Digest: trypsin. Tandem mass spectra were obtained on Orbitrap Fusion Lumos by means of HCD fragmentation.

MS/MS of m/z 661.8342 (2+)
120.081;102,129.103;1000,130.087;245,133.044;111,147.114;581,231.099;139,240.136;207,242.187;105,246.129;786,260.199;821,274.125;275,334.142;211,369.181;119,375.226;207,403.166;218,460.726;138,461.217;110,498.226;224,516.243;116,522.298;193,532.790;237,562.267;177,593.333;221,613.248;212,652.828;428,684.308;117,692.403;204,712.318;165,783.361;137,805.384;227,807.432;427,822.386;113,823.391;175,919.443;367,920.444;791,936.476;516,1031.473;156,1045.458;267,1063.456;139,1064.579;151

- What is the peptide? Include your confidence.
  EEKEDVAFDIK (prob. 99%)

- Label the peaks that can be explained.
  129.103 (y1-18) | 260.199 (y2) | 147.114 (y1) | 936.476 (y8) | 652.828 (precursor-18(2+)) | 807.432 (y7) | 919.443 (y8-17) | 1045.458 (b9-18) | 130.087 (y1-17) | 532.790 (y9(2+)) | 498.226 (b4-18) | 593.333 (y5) | 613.248 (b5-18) | 334.142 (internal AFD) | 375.226 (y3) | 692.403 (y6) | 522.298 (y4) | 712.318 (b6-18) | 1064.579 (y9) | 231.099 (a2) | 1063.456 (b9) | 783.361 (b7-18) | 369.181 (b3-18) | 242.187 (y2-18) | 120.081 (imm F)

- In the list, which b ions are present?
  b9.

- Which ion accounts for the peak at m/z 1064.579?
  The annotation at m/z 1064.579 is y9, which stands for the last 9 residues (KEDVAFDIK), charge 1+.